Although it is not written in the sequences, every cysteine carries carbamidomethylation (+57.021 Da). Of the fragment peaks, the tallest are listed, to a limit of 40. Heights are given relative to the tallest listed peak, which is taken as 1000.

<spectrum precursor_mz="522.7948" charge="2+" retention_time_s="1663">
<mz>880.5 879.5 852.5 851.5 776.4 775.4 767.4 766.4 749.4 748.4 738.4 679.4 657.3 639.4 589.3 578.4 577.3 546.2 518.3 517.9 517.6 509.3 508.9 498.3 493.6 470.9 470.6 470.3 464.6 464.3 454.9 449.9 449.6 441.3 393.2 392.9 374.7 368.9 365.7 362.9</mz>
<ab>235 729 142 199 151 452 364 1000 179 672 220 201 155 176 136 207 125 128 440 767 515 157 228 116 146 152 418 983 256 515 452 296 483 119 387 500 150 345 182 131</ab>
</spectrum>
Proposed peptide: LRPPNTSLF
How sure: very high, 99%
Chemical formula: C48H77N13O13
Theoretical neutral mass: 1043.5764 Da
Explained intensity: 37%
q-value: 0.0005
Protein: Serine/arginine-rich splicing factor 10 (SRSF10, O75494)
Location: 5-13
Taxon: Homo sapiens
Annotated peaks:
ion	m/z
b7	766.4
b8	879.5
b7-H2O	748.4
b4	464.3
y7	775.4
b7 iso1	767.4
b8 iso1	880.5
a7	738.4
b5	578.4
b6	679.4
a8	851.5
y7 iso1	776.4

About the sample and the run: The sample analysed here came from Homo sapiens. Recorded for this sample: material: neural retina; clinical group: healthy (no visual impairment). The digesting enzyme was chymotrypsin. Recorded on timsTOF Pro 2. Fragment tolerance: 0.5 m/z.